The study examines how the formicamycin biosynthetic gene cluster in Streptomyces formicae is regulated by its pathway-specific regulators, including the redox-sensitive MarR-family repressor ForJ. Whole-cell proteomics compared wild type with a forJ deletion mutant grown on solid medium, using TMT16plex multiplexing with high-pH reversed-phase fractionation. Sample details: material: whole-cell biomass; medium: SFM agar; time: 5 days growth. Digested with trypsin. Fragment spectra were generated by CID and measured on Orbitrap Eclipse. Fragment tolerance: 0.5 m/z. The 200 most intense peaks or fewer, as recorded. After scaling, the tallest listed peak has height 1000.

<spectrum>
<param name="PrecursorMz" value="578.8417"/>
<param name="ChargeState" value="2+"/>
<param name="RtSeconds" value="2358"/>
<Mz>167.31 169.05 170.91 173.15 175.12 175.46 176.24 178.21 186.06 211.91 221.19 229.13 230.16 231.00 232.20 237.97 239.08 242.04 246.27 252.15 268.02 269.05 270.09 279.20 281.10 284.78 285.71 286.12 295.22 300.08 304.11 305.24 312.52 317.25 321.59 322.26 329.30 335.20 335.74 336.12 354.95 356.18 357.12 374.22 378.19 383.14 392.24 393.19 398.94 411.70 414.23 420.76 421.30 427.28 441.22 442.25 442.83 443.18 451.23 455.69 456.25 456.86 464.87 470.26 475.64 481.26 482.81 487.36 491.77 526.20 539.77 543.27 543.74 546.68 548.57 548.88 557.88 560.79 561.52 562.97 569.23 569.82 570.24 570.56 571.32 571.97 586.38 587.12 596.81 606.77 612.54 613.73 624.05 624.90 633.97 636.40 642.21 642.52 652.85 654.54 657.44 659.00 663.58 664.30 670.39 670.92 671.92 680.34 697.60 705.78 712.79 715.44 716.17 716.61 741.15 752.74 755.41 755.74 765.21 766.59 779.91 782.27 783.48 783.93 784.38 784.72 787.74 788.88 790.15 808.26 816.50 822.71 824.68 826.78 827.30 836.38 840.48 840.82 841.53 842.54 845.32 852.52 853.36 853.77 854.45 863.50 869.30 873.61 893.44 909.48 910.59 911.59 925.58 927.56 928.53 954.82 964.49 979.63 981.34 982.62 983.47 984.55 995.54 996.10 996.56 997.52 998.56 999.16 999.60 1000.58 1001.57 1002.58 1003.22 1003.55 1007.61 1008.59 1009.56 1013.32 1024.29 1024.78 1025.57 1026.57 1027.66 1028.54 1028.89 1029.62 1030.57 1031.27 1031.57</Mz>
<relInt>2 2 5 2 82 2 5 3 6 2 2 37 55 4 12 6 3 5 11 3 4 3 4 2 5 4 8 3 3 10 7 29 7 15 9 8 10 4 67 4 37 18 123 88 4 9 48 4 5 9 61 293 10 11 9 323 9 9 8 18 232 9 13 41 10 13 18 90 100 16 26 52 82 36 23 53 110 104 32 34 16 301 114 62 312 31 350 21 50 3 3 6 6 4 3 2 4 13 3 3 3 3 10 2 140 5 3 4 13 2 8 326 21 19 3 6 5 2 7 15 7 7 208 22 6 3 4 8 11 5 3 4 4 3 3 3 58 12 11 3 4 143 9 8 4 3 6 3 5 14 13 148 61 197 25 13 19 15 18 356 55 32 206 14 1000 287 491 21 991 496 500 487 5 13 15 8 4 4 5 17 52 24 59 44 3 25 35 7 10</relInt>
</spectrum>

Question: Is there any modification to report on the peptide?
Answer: Yep: a TMTpro tag on the N-terminus.

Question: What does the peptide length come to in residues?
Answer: It contains 8 residues.

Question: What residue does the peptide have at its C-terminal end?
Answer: Arginine, written R.

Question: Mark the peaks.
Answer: 175.12 = y1 +R; 374.22 = y4 +GAA; 487.36 = y5 +L; 586.38 = y6 +V; 715.44 = y7 +E; 442.25 = b1 +[+304.2071]-H; 571.32 = b2 +E; 670.39 = b3 +V; 783.48 = b4 +L; 840.48 = b5 +G; 420.76 = b5^2; 911.59 = b6 +A; 456.25 = b6^2; 982.62 = b7 +A; 491.77 = b7^2; 229.13 = y2-NH3; 357.12 = y4-NH3; 470.26 = y5-NH3; 414.23 = a1; 543.27 = a2; 569.82 = precursor-H2O^2; 983.47 = b7 isotope

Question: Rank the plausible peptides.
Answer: [+304.2071]-HEVLGAAR 99%

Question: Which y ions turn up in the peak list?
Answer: y1, y4, y5, y6 and y7.